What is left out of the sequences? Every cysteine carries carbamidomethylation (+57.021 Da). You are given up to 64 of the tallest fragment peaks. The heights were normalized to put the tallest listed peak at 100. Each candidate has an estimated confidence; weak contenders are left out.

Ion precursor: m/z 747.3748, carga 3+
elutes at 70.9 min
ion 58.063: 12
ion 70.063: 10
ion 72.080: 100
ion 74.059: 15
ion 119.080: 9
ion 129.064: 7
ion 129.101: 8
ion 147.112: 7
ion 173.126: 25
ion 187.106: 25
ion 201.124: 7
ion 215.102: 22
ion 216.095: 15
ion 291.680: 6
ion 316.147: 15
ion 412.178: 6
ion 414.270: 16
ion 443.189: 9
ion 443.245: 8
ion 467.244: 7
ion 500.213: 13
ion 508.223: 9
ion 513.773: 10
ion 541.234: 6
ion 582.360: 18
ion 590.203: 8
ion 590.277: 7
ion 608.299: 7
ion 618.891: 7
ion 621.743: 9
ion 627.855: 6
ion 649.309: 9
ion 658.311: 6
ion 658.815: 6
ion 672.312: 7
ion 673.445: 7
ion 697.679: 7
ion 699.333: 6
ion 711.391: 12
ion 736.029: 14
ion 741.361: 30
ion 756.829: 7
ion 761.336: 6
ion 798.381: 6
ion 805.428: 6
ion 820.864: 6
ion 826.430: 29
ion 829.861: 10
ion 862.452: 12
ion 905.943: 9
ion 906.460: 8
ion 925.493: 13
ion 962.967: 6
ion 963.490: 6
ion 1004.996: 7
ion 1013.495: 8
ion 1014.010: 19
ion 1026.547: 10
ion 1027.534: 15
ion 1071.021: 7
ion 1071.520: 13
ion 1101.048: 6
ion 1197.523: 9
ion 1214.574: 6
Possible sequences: no reliable match

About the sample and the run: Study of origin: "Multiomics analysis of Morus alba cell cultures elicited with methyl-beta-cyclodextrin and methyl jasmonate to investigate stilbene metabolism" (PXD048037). The sample was taken from Morus alba. Sample details: material: suspension culture cells; extract: total protein, phenol extraction, tryptic digest. Proteins were subjected to digestion with trypsin. The peptide ions were fragmented by CID; the mass spectrometer was 6550 iFunnel Q-TOF LC/MS.